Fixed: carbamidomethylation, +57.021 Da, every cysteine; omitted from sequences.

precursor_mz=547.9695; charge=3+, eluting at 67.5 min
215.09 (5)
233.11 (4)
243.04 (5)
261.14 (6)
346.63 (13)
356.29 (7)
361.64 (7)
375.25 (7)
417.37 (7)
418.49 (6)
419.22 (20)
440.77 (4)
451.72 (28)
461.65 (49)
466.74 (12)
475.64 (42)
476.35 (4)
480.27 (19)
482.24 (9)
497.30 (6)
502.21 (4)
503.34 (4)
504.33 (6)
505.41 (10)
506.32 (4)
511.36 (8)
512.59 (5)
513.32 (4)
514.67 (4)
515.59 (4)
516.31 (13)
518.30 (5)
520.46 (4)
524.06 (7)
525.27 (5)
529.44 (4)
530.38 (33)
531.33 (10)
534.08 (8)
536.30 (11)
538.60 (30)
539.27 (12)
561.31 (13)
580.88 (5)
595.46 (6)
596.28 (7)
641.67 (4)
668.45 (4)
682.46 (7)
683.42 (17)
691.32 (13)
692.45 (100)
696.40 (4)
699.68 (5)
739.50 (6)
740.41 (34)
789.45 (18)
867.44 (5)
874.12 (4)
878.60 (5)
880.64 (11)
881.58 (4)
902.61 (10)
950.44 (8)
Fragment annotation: {"y_4": 482.24, "y_5": 595.46, "y_6": 692.45, "y_8": 902.61, "y_8^2": 451.72, "b_5": 497.30, "b_6": 596.28, "b_7": 683.42, "b_8": 740.41, "b_9^2": 419.22, "b_10": 950.44, "b_10^2": 475.64, "b_12^2": 580.88, "b_10-H2O^2": 466.74, "b_5-NH3 or y_9^2": 480.27}
Match: R[Label:13C(6)15N(4)]SGADVSGPIPLPTEK[Label:13C(6)15N(2)] 99%
Modifications: a heavy SILAC label on R1 and a heavy SILAC label on K16
Precursor mass error: +0.9 ppm
Intensity explained: 43%
Backbone bonds with an ion: 8 of 15
Protein: Small ribosomal subunit protein uS10 (rpsJ, A6QJ93)
Residues: 31-46
Species: Staphylococcus aureus
Measured neutral mass: 1640.887 Da

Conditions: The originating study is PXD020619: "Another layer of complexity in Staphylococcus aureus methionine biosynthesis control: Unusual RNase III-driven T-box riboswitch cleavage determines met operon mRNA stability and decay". Sample origin: Staphylococcus aureus subsp. aureus str. Newman. Digestion of the proteins employed trypsin. Which fragmentation method? CID. Low-resolution MS/MS; allow 0.5 m/z on fragment masses.